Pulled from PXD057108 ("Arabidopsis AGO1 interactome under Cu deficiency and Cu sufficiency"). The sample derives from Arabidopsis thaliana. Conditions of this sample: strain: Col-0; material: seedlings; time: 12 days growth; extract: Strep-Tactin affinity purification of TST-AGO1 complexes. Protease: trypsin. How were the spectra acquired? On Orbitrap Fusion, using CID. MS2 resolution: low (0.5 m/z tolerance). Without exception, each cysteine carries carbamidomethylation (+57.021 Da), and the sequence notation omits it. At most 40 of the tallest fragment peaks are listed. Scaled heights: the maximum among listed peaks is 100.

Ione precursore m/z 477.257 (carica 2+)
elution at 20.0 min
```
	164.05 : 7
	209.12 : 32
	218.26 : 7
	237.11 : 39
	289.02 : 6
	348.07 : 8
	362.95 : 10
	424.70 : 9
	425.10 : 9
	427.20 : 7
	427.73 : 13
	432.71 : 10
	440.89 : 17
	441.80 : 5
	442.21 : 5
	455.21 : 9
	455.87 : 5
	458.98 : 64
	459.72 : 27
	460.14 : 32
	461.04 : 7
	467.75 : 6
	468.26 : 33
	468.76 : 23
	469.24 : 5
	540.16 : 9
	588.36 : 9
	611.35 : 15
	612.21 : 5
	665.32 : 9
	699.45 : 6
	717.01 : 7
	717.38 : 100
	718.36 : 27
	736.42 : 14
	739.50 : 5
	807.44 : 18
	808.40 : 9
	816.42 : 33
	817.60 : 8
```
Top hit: HVEEAVAAK, probability 0.99
Formula: C41H68N12O14 | Bond coverage: 6 of 8 | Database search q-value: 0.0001 | Measured neutral mass: 952.499 Da | Order not fixed by the main ion series: E4-V6
Matched peaks:
717.38 → y7
237.11 → b2
816.42 → y8
468.26 → precursor-H2O 2+
209.12 → a2
807.44 → b8
736.42 → b7
665.32 → b6
808.40 → b8 iso1
588.36 → y6
348.07 → b3-H2O
817.60 → y8 iso1
218.26 → y2
699.45 → y7-H2O
442.21 → y5-NH3